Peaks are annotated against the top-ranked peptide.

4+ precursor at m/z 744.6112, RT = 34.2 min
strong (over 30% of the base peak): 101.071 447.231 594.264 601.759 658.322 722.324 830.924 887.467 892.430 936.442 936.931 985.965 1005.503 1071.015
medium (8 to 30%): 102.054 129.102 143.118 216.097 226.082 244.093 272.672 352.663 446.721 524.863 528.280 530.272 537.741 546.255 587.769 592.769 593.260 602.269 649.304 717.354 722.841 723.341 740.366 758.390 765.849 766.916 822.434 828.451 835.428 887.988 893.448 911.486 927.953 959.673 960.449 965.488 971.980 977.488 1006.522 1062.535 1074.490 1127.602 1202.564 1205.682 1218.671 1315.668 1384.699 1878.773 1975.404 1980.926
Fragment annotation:
  101.071 imm(Q)
  102.054 a1
  216.097 a2
  226.082 b2-H2O
  244.093 b2
  352.663 y6-H2O 2+
  446.721 y8 2+
  447.231 y4
  537.741 b9 2+
  594.264 y5
  601.759 b10 2+
  649.304 b11-H2O 2+
  658.322 y6-CH4SO
  722.324 y6
  740.366 precursor-NH3 4+
  758.390 y14-NH3 2+
  830.924 y15 2+
  887.467 y16 2+
  892.430 y8
  936.442 b16 2+
  985.965 b17 2+
  1005.503 y9
  1071.015 b19 2+
Peptide: ENPRNFSDNQLQEGKNVIGLQM[Oxidation]GTNR
P(correct): 0.90
Alternative assignments: n/a
Chemical formula: C122H199N41O44S; Calculated mass: 2974.4315 Da; Precursor error: -5.3 ppm; Cleavages seen: 11 of 25; Species: Homo sapiens; Observed mass: 2974.416 Da

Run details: The origin of the sample is Homo sapiens. Enzyme used for proteolysis: trypsin. Fragmentation | HCD.